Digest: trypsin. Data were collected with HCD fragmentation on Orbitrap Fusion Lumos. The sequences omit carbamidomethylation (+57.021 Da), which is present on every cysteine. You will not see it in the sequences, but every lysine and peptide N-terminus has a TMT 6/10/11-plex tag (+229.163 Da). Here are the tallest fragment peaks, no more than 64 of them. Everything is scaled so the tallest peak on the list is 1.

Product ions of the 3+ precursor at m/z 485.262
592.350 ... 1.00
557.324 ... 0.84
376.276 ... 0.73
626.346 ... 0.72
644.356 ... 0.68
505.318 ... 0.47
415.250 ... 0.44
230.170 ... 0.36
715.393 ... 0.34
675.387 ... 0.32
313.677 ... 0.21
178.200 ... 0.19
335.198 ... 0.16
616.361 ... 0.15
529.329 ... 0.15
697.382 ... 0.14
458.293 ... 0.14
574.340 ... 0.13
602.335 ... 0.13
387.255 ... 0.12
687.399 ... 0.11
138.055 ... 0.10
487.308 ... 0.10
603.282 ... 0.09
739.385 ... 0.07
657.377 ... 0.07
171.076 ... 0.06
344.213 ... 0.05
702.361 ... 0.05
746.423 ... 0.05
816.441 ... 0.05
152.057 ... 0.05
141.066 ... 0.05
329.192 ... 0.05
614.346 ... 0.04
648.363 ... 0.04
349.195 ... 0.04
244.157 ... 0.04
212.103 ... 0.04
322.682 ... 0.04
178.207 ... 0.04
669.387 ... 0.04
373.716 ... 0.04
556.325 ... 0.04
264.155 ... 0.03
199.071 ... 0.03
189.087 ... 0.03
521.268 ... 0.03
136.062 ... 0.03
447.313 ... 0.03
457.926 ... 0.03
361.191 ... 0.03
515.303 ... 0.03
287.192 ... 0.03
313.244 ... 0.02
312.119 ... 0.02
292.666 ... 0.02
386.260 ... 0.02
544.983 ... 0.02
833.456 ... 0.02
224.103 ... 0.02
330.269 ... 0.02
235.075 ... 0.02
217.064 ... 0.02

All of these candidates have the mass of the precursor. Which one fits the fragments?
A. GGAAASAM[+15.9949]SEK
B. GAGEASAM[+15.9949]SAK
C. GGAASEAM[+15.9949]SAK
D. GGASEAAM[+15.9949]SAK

A; GGAAASAM[+15.9949]SEK.

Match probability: 99%
Assigned peaks: 592.350 = y3; 557.324 = b5; 376.276 = y1; 626.346 = b6-H2O; 644.356 = b6; 505.318 = y2; 415.250 = b3; 230.170 = whole tag; 715.393 = b7; 675.387 = y4-CH4SO; 616.361 = a6; 529.329 = a5; 697.382 = b7-H2O; 574.340 = y3-H2O; 387.255 = a3; 687.399 = a7; 487.308 = y2-H2O; 739.385 = y4; 344.213 = b2; 746.423 = y5-CH4SO; 244.157 = y2-H2O(2+); 361.191 = y4-H2O(2+); 287.192 = b1; 833.456 = y6-CH4SO; 235.075 = internal M[+15.9949]S; 217.064 = internal M[+15.9949]S-H2O